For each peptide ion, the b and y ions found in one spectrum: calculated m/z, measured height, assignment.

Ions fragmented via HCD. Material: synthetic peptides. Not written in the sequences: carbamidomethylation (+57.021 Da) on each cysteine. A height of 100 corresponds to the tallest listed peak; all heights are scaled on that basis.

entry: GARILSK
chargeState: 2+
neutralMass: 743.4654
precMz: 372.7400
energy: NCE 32
Mz: [129.066, 147.113, 234.145, 285.167, 398.251, 511.335, 598.367]
I: [10, 100, 35, 43, 37, 53, 42]
annotation: ["b2", "y1", "y2", "b3", "b4", "b5", "b6"]

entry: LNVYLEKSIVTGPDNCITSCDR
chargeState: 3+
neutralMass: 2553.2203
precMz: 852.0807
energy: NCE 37
Mz: [175.119, 228.134, 327.203, 490.266, 537.209, 638.256, 751.340, 911.371, 947.520, 1025.414, 1395.563]
I: [58, 100, 25, 11, 23, 59, 34, 16, 9, 25, 15]
annotation: ["y1", "b2", "b3", "b4", "y4", "y5", "y6", "y7", "b8", "y8", "y12"]

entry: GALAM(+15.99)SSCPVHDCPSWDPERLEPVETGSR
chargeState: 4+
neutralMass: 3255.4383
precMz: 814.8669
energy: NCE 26
Mz: [129.066, 175.119, 242.150, 313.187, 373.196, 420.220, 460.222, 547.254, 549.263, 564.252, 572.309, 618.971, 621.766, 634.286, 672.314, 685.357, 701.781, 742.871, 745.384, 756.343, 794.317, 821.717, 835.910, 874.427, 875.060, 879.426, 904.071, 927.953, 933.082, 944.377, 946.416, 982.093, 987.511, 990.438, 1005.773, 1007.968, 1043.467, 1065.481, 1134.011, 1232.072, 1369.707]
I: [6, 2, 92, 37, 3, 8, 15, 5, 2, 1, 4, 4, 1, 2, 1, 100, 1, 5, 8, 10, 3, 21, 4, 1, 13, 2, 20, 11, 51, 1, 1, 40, 1, 1, 29, 7, 3, 6, 5, 5, 1]
annotation: ["b2", "y1", "b3", "b4", "y7++", "y4", "b5", "b6", "y5", "b11++", "y10++", "y16+++", "b12++", "b7", "y17+++", "y12++", "b13++", "y13++", "y7", "y19+++", "b8", "y21+++", "y14++", "y8", "y22+++", "y15++", "y23+++", "y16++", "y24+++", "b17++", "b25+++", "y25+++", "y9", "b10", "y26+++", "y17++", "y27+++", "y18++", "y19++", "y21++", "y12"]

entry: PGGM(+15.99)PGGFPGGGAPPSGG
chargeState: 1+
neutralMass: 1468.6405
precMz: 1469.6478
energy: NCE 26
Mz: [414.198, 570.234, 717.302, 753.353, 900.421, 928.398, 957.442, 985.420, 1056.457, 1111.517, 1153.510]
I: [36, 6, 40, 85, 6, 7, 7, 6, 100, 55, 5]
annotation: ["y5", "b7", "b8", "y10", "y11", "b11", "y12", "b12", "b13", "y14", "b14"]

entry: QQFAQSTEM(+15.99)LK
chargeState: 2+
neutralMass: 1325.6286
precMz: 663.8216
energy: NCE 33
Mz: [147.113, 257.124, 260.197, 404.193, 407.232, 426.710, 475.230, 535.763, 536.275, 637.323, 724.355, 852.413, 923.450, 1070.519, 1198.577]
I: [36, 49, 30, 13, 44, 2, 7, 3, 25, 30, 100, 36, 56, 44, 2]
annotation: ["y1", "b2", "y2", "b3", "y3", "y7++", "b4", "y9++", "y4", "y5", "y6", "y7", "y8", "y9", "y10"]

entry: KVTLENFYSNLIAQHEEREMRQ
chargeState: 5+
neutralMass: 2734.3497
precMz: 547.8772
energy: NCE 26
Mz: [147.076, 228.171, 286.176, 329.218, 343.198, 416.732, 424.706, 434.218, 438.539, 442.302, 498.263, 513.928, 551.942, 557.757, 571.345, 580.953, 621.786, 635.307, 655.343, 657.304, 684.330, 685.388, 713.846, 719.362, 722.345, 770.388, 827.410, 832.456, 870.926, 952.458]
I: [8, 4, 2, 4, 1, 3, 3, 3, 8, 14, 2, 16, 17, 8, 14, 100, 10, 57, 2, 66, 8, 28, 54, 3, 2, 22, 13, 21, 14, 3]
annotation: ["y1", "b2", "b5++", "b3", "b6++", "b7++", "y6++", "y3", "y10+++", "b4", "b8++", "y12+++", "y13+++", "y8++", "b5", "y14+++", "y9++", "y15+++", "b11++", "y10++", "y16+++", "b6", "y11++", "y5", "y17+++", "y12++", "y13++", "b7", "y14++", "y15++"]

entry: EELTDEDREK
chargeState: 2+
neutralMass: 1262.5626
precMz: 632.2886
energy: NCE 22
Mz: [147.113, 259.092, 276.155, 372.177, 432.257, 446.704, 473.224, 503.246, 547.283, 567.767, 588.251, 676.326, 791.353, 832.321, 892.401, 1005.485, 1117.464]
I: [35, 91, 43, 22, 46, 20, 13, 100, 18, 30, 28, 50, 41, 26, 83, 75, 17]
annotation: ["y1", "b2", "y2", "b3", "y3", "y7++", "b4", "y8++", "y4", "y9++", "b5", "y5", "y6", "b7", "y7", "y8", "b9"]

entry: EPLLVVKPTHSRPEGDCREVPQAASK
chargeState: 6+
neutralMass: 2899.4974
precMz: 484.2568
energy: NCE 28
Mz: [147.113, 153.095, 188.613, 234.145, 301.169, 305.182, 376.219, 504.278, 573.290, 596.288, 601.330, 641.974, 659.314, 675.657, 708.008, 750.706, 783.729, 799.750]
I: [24, 4, 5, 49, 9, 55, 87, 7, 59, 20, 6, 6, 8, 3, 100, 12, 4, 8]
annotation: ["y1", "y3++", "y4++", "y2", "y6++", "y3", "y4", "y5", "y10++", "y16+++", "y6", "y17+++", "y12++", "y18+++", "y19+++", "y20+++", "y21+++", "b21+++"]

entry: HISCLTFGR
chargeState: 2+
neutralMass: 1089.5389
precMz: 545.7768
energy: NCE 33
Mz: [175.119, 232.140, 251.150, 338.182, 356.676, 377.189, 379.209, 480.257, 498.213, 593.341, 611.297, 712.345, 753.371, 840.403, 953.487]
I: [5, 1, 31, 2, 1, 1, 2, 4, 1, 3, 1, 1, 8, 100, 29]
annotation: ["y1", "y2", "b2", "b3", "b6++", "y6++", "y3", "y4", "b4", "y5", "b5", "b6", "y6", "y7", "y8"]